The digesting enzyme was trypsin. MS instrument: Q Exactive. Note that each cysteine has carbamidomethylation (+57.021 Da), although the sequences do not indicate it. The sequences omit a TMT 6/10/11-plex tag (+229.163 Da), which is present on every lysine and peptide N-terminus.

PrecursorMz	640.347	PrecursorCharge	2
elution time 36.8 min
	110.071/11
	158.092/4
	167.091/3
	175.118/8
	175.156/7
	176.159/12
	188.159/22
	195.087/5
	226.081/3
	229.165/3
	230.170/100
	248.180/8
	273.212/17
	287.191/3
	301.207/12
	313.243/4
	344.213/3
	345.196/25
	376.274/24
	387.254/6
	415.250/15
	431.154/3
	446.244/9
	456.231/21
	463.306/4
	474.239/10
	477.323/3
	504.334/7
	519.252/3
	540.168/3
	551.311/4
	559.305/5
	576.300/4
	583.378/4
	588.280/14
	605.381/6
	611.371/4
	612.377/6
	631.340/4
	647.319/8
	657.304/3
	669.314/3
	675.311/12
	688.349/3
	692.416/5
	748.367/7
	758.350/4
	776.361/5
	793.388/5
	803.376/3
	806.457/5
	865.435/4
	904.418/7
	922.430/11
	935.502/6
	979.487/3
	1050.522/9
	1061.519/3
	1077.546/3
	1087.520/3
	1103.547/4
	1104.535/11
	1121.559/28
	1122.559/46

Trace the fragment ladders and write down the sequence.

The precursor appears at m/z 640.347 with charge 2+; its neutral mass is 1278.679 Da.

Reading the y ions from the C-terminus, with water plus a proton (19.018) as the start:
y1 376.274: +357.256 = K(+229.16)
y2 504.334: +128.060 = Q
y3 605.381: +101.047 = T
y4 692.416: +87.035 = S
y5 806.457: +114.041 = N
y6 935.502: +129.045 = E
Between the last y ion and the whole peptide (MH+): 344.18 = D with the terminal +229.16

b ions in order from the N-terminus, measured from a proton (1.007):
b1 345.196: +344.189 = D with the terminal +229.16
b2 474.239: +129.043 = E
b3 588.280: +114.041 = N
b4 675.311: +87.031 = S
b5 776.361: +101.050 = T
b6 904.418: +128.057 = Q
Going from the last b ion to the whole peptide (MH+ minus water): 357.26 = K(+229.16)

Peptide matched to the spectrum: DENSTQK, computed mass 1278.682 Da.

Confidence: 99%
Annotated peaks:
* 230.170 = intact tag
* 345.196 = b1
* 376.274 = y1
* 446.244 = a2
* 456.231 = b2-H2O
* 474.239 = b2
* 504.334 = y2
* 588.280 = b3
* 605.381 = y3
* 631.340 = p-H2O^2
* 647.319 = a4
* 657.304 = b4-H2O
* 675.311 = b4
* 692.416 = y4
* 748.367 = a5
* 758.350 = b5-H2O
* 776.361 = b5
* 806.457 = y5
* 904.418 = b6
* 935.502 = y6